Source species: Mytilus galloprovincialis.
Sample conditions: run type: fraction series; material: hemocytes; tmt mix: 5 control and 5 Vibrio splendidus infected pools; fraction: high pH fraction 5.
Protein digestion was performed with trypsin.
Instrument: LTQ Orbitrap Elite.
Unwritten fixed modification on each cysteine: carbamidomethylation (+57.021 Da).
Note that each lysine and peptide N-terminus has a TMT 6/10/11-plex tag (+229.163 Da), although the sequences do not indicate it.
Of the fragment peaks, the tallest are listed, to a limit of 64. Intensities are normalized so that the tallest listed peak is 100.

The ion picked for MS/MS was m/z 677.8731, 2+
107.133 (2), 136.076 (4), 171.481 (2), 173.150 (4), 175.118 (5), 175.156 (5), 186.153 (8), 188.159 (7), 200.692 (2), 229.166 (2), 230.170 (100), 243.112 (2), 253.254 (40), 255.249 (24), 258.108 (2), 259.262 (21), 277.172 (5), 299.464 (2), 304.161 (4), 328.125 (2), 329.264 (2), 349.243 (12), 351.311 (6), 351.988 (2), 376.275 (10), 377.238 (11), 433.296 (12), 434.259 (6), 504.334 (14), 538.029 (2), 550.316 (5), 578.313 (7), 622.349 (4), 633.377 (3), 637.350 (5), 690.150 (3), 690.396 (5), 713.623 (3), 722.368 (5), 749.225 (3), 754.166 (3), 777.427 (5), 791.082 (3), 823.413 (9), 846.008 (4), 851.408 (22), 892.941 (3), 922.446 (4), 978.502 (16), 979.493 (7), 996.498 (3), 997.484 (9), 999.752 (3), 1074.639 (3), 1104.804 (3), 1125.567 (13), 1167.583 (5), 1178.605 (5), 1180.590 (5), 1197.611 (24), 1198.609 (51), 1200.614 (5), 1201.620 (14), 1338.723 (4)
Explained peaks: 230.170 is intact tag, 258.108 is internal GEA, 349.243 is a1, 376.275 is y1, 377.238 is b1, 433.296 is y2, 434.259 is b2, 504.334 is y3, 550.316 is a4, 578.313 is b4, 633.377 is y4, 690.396 is y5, 722.368 is b6, 777.427 is y6, 823.413 is a7, 851.408 is b7, 922.446 is b8, 978.502 is y9
Peptide call: FGGSSGEAGK [high, 99%]
Modified residues: only the fixed ones
Molecular formula: C53[13C]8H97N13[15N]2O19
Calculated monoisotopic mass: 1353.7294 Da
Precursor error: +1.6 ppm
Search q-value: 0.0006
Neutral mass: 1353.732 Da
Residues whose order the peaks leave open: G3-S4